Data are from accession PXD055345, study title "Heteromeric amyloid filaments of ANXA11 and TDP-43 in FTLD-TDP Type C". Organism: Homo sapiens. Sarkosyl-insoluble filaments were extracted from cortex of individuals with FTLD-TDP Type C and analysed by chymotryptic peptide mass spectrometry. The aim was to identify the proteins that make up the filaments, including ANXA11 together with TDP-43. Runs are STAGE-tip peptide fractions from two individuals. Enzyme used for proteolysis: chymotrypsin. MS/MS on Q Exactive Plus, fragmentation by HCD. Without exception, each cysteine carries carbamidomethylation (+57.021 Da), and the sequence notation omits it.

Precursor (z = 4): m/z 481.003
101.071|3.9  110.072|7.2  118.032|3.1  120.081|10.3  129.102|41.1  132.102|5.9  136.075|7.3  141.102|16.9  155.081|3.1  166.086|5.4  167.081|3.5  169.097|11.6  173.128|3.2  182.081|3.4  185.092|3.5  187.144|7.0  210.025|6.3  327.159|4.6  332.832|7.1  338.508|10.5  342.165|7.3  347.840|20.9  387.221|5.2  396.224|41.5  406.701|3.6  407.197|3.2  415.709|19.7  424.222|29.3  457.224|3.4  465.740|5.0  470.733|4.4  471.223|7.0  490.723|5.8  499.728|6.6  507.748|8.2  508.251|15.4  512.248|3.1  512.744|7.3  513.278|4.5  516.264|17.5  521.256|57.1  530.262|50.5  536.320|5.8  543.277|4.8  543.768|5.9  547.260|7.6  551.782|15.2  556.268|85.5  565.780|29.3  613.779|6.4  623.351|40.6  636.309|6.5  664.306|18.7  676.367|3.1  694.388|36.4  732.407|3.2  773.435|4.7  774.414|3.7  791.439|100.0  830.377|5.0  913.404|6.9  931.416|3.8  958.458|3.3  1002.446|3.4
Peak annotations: {"Imm-Q": 101.071, "Imm-F": 120.081, "y1+": 166.086, "b2-NH3+": 169.097, "y7-H2O++": 387.221, "y7++": 396.224, "b9-H2O++": 406.701, "b9-NH3++": 407.197, "b9++": 415.709, "b10-H2O++": 470.733, "b10-NH3++": 471.223, "internal PASTR": 513.278, "b11-H2O++": 521.256, "b11++": 530.262, "y4+": 536.320, "b12++": 565.780, "y5+": 623.351, "y6+": 694.388, "y7-H2O+": 773.435, "y7-NH3+": 774.414, "y7+": 791.439}
Best hit: KGGTSREGGQTAPASTRLF
Confidence: 90%
Other possibilities: none in contention
Modifications: none; Chemical formula: C80H133N27O28; Calculated monoisotopic mass: 1919.9813 Da; Intensity explained: 50%; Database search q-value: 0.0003; Order not fixed by the main ion series: K1-G9, Q10-T11, T16-L18